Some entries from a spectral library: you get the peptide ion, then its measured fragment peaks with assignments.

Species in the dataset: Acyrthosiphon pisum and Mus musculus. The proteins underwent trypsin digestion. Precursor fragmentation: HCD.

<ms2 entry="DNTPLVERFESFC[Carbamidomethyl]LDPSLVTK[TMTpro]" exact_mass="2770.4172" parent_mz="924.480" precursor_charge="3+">
<mz>120.081 157.097 167.081 183.149 185.092 211.144 230.077 230.170 246.127 274.122 280.166 282.109 285.119 298.176 300.119 305.214 331.125 369.250 389.149 451.320 474.806 552.368 651.436 764.520 851.553 871.468 948.605 1055.460 1063.635 1085.450 1105.569 1174.592 1184.501 1201.586 1283.572 1288.615 1407.690 1435.684 1493.710 1823.827</mz>
<intensity>160 80 134 67 157 67 202 82 59 41 127 74 50 136 47 46 68 52 125 381 58 1000 594 165 134 45 364 57 49 46 45 61 92 99 70 51 63 62 160 74</intensity>
<annotation>"immonium F" "internal PS-CO" "internal PS-H2O" "internal PL-CO" "internal PS" "internal PL" "b2" "" "internal C[Carbamidomethyl]L-CO" "internal C[Carbamidomethyl]L" "internal PSL-H2O" "internal DPS-H2O" "" "internal PSL" "internal DPS" "intact tag" "b3" "" "internal C[Carbamidomethyl]LD" "y1" "y6^2+" "y2" "y3" "y4" "y5" "" "y6" "" "y7" "" "" "" "" "b10" "" "b11" "a12" "b12" "" "b15"</annotation>
</ms2>
Confidence: 0.99

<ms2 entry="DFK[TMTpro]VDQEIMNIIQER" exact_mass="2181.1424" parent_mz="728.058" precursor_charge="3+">
<mz>110.071 120.081 136.076 175.119 195.113 226.119 230.170 244.093 258.109 305.215 388.118 388.736 420.242 432.221 451.320 545.305 561.333 567.310 584.337 615.416 658.389 674.417 695.406 737.368 772.432 794.473 806.436 808.404 879.442 903.472 909.502 980.491 1016.557 1051.529 1064.574 1145.600 1148.579 1256.634 1273.659 1388.686</mz>
<intensity>337 437 307 398 129 142 175 171 151 165 296 132 528 156 249 315 146 623 523 148 236 174 359 178 569 138 123 227 252 1000 166 206 586 137 124 343 169 124 200 244</intensity>
<annotation>"" "immonium F" "" "y1" "" "" "" "internal DQ" "internal QE" "intact tag" "" "b4-H2O^2+" "" "y3" "" "y4" "" "" "" "" "y5" "" "b3" "" "y6" "b4" "" "" "" "y7" "b5" "" "y8" "" "" "y9" "" "y10-NH3" "y10" "y11"</annotation>
</ms2>
Confidence: 0.99

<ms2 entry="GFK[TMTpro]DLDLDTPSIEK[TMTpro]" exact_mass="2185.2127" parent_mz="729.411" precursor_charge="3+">
<mz>110.071 120.081 136.076 175.119 178.053 185.092 201.123 210.025 229.118 230.170 240.134 305.215 388.288 404.283 439.270 451.320 517.367 548.336 574.389 580.363 593.341 618.415 624.345 637.400 664.378 693.447 747.457 752.426 776.447 780.479 792.473 876.499 877.533 939.542 980.538 1005.544 1036.558 1053.586 1181.681 1208.649</mz>
<intensity>493 635 210 384 272 259 362 219 237 308 217 394 425 415 238 941 353 233 171 867 362 231 183 243 955 381 428 481 258 531 712 472 1000 636 408 513 204 798 197 189</intensity>
<annotation>"" "immonium F" "" "" "" "" "" "" "" "" "" "intact tag" "" "" "y5^2+" "y1" "" "" "" "y2" "" "" "" "b3" "" "y3" "" "b4" "internal K[TMTpro]DLD" "y4" "" "" "y5" "" "b6" "" "" "" "" "b8"</annotation>
</ms2>
Confidence: 0.99

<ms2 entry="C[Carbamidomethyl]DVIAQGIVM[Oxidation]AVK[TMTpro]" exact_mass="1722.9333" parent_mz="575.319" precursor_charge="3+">
<mz>143.118 166.086 185.056 191.085 200.103 219.080 230.059 230.170 247.111 254.150 257.125 276.065 305.215 318.148 344.160 347.138 352.735 370.209 372.671 375.133 429.213 446.171 450.317 451.320 460.223 488.218 545.240 550.388 559.255 621.425 687.312 704.463 716.339 726.324 727.307 744.334 768.461 803.531 857.418 867.529</mz>
<intensity>101 204 72 118 56 97 69 79 108 39 69 368 64 127 44 112 50 52 67 465 45 46 44 1000 40 116 38 575 104 586 48 251 41 51 78 391 177 119 141 64</intensity>
<annotation>"" "" "" "internal M[Oxidation]A-CO" "internal AQ" "internal M[Oxidation]A" "" "" "internal VM[Oxidation]" "" "internal AQG" "b2" "intact tag" "internal VM[Oxidation]A" "" "a3" "" "internal IAQG" "" "b3" "" "" "" "y1" "a4" "b4" "" "y2" "b5" "y3" "b6" "y4-CH4SO" "a7" "b7-H2O" "b7-NH3" "b7" "y4" "y5-CH4SO" "b8" "y5"</annotation>
</ms2>
Confidence: 0.99

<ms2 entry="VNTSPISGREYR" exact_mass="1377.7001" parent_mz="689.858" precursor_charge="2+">
<mz>110.071 169.097 175.119 178.053 183.149 186.124 197.092 210.025 214.119 216.098 297.156 315.166 338.182 384.188 480.749 489.262 532.778 583.302 640.322 645.807 663.320 667.843 680.852 750.352 767.379 821.415 863.437 917.484 935.495 960.490 977.516 1013.538 1041.533 1047.523 1064.549 1148.570 1165.598 1176.603 1222.606 1262.611</mz>
<intensity>110 139 463 201 113 112 119 186 547 141 137 217 730 128 153 358 172 226 350 124 122 130 328 447 103 147 193 216 133 1000 358 338 296 314 122 251 102 145 129 112</intensity>
<annotation>"" "" "y1" "" "" "a2" "b2-NH3" "" "b2" "internal NT" "b3-H2O" "b3" "y2" "" "y8-NH3^2+" "y8^2+" "y9^2+" "y10^2+" "y11^2+" "" "y5-NH3" "" "prec-H2O^2+" "y6-NH3" "y6" "" "y7-NH3" "" "" "y8-NH3" "y8" "a10" "b10" "y9-NH3" "y9" "y10-NH3" "y10" "" "" "y11-NH3"</annotation>
</ms2>
Confidence: 0.99